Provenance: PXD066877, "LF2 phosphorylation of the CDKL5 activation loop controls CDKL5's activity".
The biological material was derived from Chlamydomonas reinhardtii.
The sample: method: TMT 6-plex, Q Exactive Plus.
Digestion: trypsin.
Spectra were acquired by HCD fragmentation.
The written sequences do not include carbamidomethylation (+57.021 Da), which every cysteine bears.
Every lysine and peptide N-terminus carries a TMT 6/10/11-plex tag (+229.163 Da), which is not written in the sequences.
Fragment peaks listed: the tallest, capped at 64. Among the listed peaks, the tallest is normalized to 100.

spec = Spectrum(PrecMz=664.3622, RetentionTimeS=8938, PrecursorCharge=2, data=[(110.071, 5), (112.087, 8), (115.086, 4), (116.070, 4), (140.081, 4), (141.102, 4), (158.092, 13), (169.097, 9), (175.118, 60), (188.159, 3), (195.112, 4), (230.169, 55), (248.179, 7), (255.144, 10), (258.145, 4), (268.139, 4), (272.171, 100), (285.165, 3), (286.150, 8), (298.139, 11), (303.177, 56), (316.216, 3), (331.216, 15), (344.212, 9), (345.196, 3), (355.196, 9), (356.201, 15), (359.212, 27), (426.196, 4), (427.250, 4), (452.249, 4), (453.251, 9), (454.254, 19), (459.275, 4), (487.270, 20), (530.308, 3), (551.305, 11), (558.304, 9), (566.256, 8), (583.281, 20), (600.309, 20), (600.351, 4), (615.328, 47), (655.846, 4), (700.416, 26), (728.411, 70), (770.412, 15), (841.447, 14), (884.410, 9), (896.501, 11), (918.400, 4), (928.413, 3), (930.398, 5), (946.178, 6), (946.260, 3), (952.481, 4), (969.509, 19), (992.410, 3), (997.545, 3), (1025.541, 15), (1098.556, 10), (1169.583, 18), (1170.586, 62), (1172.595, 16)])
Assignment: EQAGLPAEQR [0.99]
Molecular formula: C53[13C]4H95N16[15N]O19
Explained intensity: 60%
Observed mass: 1326.710 Da
Stretches of unproven order: P6-A7
Peaks accounted for: 112.087 -> immonium R-NH3 | 141.102 -> internal-PA-CO | 158.092 -> y1-NH3 | 169.097 -> internal-PA | 175.118 -> y1 | 230.169 -> whole tag | 285.165 -> y2-H2O | 286.150 -> y2-NH3 | 298.139 -> internal-PAE | 303.177 -> y2 | 331.216 -> a1 | 359.212 -> b1 | 426.196 -> internal-PAEQ | 459.275 -> a2 | 487.270 -> b2 | 530.308 -> a3 | 558.304 -> b3 | 583.281 -> y5-NH3 | 600.309 -> y5 | 615.328 -> b4 | 655.846 -> p-NH3 2+ | 700.416 -> a5 | 728.411 -> b5 | 770.412 -> y7 | 841.447 -> y8 | 896.501 -> b7 | 952.481 -> y9-NH3 | 969.509 -> y9 | 997.545 -> a8 | 1025.541 -> b8